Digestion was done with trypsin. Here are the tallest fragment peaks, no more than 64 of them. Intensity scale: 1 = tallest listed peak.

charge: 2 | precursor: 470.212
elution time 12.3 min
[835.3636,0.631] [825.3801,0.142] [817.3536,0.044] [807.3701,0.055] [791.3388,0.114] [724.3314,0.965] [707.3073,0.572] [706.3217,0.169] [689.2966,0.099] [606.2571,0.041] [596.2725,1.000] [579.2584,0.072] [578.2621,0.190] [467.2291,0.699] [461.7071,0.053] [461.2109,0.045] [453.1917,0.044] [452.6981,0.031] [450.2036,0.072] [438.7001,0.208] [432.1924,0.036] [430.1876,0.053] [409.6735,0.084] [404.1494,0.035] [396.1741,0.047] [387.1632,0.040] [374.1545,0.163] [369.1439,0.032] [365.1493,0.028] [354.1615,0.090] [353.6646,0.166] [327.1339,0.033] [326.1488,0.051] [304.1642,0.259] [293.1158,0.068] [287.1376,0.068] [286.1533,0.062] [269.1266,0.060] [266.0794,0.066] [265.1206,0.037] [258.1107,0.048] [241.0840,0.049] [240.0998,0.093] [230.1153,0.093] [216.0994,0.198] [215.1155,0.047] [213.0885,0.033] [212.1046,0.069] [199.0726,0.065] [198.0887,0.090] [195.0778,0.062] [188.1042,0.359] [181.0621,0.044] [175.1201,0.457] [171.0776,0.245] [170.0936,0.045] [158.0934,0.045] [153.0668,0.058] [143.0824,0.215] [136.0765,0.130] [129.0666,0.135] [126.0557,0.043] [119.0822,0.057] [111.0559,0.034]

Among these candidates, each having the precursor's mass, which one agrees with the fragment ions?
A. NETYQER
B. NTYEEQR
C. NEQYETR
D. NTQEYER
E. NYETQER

Option D. Count the b and y ions that match: 3 for A, 4 for B, 2 for C, 7 for D and 3 for E.

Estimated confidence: 0.99
Peak identities: [(136.0765, "imm Y"), (158.0934, "y1-17"), (175.1201, "y1"), (188.1042, "a2"), (198.0887, "b2-18"), (199.0726, "b2-17"), (212.1046, "int TQ-18"), (216.0994, "b2"), (230.1153, "int TQ"), (240.0998, "int QE-18"), (258.1107, "int QE"), (265.1206, "int EY-28"), (286.1533, "y2-18"), (287.1376, "y2-17"), (293.1158, "int EY"), (304.1642, "y2"), (326.1488, "b3-18"), (327.1339, "b3-17"), (353.6646, "y5-18^2"), (450.2036, "y3-17"), (461.2109, "prec-18^2"), (461.7071, "prec-17^2"), (467.2291, "y3"), (578.2621, "y4-18"), (596.2725, "y4"), (706.3217, "y5-18"), (707.3073, "y5-17"), (724.3314, "y5"), (807.3701, "y6-18"), (825.3801, "y6")]